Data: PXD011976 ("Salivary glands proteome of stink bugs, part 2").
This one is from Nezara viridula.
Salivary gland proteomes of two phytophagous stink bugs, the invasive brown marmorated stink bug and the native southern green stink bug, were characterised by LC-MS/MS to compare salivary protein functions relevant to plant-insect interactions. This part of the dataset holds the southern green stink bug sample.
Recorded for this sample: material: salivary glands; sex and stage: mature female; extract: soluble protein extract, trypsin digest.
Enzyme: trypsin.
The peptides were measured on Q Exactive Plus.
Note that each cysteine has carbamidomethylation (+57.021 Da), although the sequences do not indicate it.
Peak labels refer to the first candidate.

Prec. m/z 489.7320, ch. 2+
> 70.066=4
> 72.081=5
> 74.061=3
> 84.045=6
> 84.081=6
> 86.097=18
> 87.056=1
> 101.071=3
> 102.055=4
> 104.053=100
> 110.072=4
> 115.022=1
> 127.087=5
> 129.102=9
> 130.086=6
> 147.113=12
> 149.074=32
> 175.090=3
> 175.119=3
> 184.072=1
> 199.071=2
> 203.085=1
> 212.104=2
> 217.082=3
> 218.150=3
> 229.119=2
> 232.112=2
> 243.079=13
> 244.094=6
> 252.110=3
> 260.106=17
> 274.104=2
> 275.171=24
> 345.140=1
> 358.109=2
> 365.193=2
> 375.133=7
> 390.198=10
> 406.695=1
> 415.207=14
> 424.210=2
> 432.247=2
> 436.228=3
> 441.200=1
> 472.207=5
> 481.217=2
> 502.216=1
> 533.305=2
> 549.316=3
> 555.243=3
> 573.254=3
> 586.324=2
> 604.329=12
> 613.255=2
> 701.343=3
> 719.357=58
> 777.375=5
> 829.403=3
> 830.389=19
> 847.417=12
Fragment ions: 147.11: y1 | 218.15: y2 | 275.17: y3 | 390.20: y4 | 604.33: y6 | 719.36: y7 | 847.42: y8 | 424.21: y8(2+) | 260.11: b2 | 375.13: b3 | 129.10: y1-H2O | 130.09: y1-NH3 | 586.32: y6-H2O | 701.34: y7-H2O | 829.40: y8-H2O | 830.39: y8-NH3 | 415.21: y8-H2O(2+) | 243.08: b2-NH3 | 358.11: b3-NH3 | 232.11: a2 | 481.22: prec-NH3(2+) | 199.07: int. TD-H2O | 217.08: int. TD | 229.12: int. DL | 244.09: int. QD | 274.10: int. TDG | 345.14: int. TDGA | 74.06: immonium T | 84.05: immonium Q-NH3 | 84.08: immonium K-NH3 | 86.10: immonium L/I | 101.07: immonium Q | 104.05: immonium M
Matches:
- MQDLTDGAK (high, 99%)
Error: +0.7 ppm | Intensity explained: 79% | Species: Nezara viridula | Stretches of unproven order: L4-T5